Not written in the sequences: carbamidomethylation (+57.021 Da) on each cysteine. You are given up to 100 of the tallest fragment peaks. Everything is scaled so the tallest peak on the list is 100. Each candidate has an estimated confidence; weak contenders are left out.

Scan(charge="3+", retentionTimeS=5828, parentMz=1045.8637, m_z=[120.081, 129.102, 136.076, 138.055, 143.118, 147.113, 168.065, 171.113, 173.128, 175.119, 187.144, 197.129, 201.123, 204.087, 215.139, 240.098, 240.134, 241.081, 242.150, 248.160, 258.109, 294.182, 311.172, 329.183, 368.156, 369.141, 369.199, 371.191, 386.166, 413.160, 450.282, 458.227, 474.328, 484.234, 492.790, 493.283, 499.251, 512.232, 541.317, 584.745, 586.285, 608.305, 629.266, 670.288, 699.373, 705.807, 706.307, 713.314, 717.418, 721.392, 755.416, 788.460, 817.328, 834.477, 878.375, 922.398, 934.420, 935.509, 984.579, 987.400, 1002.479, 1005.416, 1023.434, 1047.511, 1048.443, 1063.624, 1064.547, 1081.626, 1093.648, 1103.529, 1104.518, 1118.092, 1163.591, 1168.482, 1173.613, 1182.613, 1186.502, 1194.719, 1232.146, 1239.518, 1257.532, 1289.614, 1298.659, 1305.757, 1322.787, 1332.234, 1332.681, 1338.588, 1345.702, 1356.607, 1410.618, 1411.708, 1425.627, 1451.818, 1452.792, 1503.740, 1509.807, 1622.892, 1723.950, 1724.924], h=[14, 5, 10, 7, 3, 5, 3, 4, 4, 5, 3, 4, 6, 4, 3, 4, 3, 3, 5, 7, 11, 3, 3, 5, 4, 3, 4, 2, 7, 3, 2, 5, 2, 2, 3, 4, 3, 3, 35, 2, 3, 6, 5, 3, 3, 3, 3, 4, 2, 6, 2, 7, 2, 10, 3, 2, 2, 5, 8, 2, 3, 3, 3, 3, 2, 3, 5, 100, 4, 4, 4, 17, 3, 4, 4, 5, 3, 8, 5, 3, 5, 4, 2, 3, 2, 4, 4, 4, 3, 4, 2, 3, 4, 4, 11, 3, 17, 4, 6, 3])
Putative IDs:
- LTESADM(ox)ASTYAVSLQEQLPPVAQDLITK | firm
Modified residues: oxidation on M7 | Chemical formula: C136H223N33O49S | Calculated mass: 3134.5693 Da | Mass error: -0.0 ppm | Matched intensity: 58% | Bond coverage: 16 of 28 | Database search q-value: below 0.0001 | Neutral mass: 3134.569 Da
Peaks accounted for:
- 129.102: y1-H2O+
- 136.076: Imm-Y
- 143.118: AV-CO internal
- 147.113: y1+
- 171.113: AV internal
- 173.128: SL-CO internal
- 187.144: a2+
- 197.129: b2-H2O+
- 201.123: SL internal
- 215.139: b2+
- 240.098: QE-H2O internal
- 242.150: LQ internal
- 248.160: y2+
- 258.109: QE internal
- 294.182: PPV internal
- 311.172: SLQ-H2O internal
- 329.183: SLQ internal
- 368.156: QEQ-H2O internal
- 371.191: LQE internal
- 386.166: QEQ internal
- 458.227: SLQE internal
- 474.328: y4+
- 484.234: b5-H2O+
- 492.790: y9++
- 499.251: LQEQ internal
- 541.317: y10++
- 608.305: PPVAQD internal
- 717.418: y6+
- 788.460: y7+
- 817.328: b8-H2O+
- 922.398: b9+
- 984.579: y9+
- 1005.416: b10-H2O+
- 1023.434: b10+
- 1063.624: y10-H2O+
- 1081.626: y10+
- 1168.482: b11-H2O+
- 1186.502: b11+
- 1194.719: y11+
- 1239.518: b12-H2O+
- 1257.532: b12+
- 1305.757: y12-NH3+
- 1322.787: y12+
- 1338.588: b13-H2O+
- 1356.607: b13+
- 1425.627: b14-H2O+
- 1451.818: y13+

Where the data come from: The biological material was derived from Dicentrarchus labrax. Recorded for this sample: material: blood serum. Proteolysis was carried out with trypsin. Spectra from Orbitrap Exploris 480.